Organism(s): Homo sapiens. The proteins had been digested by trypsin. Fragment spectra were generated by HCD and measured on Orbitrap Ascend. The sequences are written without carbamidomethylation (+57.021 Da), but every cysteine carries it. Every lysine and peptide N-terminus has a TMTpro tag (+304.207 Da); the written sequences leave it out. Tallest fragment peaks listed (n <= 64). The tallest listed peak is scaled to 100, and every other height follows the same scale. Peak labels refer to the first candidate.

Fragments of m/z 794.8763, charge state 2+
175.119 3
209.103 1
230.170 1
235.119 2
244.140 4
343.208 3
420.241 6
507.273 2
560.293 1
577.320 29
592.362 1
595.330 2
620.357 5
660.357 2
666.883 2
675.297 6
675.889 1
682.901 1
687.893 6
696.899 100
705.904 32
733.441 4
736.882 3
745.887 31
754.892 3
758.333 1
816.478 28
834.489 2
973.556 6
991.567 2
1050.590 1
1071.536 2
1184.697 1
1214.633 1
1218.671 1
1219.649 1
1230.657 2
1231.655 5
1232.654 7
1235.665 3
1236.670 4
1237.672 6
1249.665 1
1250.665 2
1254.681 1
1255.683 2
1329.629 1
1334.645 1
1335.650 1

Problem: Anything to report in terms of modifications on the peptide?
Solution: Yes, the peptide bears phosphorylation on T5 and phosphorylation on S9.

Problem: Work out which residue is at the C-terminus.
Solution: Arginine, R.

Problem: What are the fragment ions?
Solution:
mz,ion
175.119,y1 +R
675.297,y5
420.241,b1 +D
507.273,b2 +S
620.357,b3 +L
733.441,b4 +I
244.140,y2-H3PO4
343.208,y3-H3PO4
577.320,y5-H3PO4
758.333,y6-H3PO4
1071.536,y9-H3PO4
816.478,b5-H3PO4
1050.590,b7-H3PO4
592.362,a3
745.887,p-H3PO4 2+

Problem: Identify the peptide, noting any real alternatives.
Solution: DSLIT(ph)PHVS(ph)R
Probability correct: 99%

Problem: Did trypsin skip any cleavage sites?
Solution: Zero missed sites.

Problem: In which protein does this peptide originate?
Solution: RANBP2-like and GRIP domain-containing protein 1 (RGPD1, P0DJD0), residues 1455 to 1464 (not unique: other genes encoding it, 6).

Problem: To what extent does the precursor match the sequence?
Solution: We calculate m/z 794.8765, so the error is -0.2 ppm.

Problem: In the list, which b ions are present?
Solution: b1, b2, b3 and b4.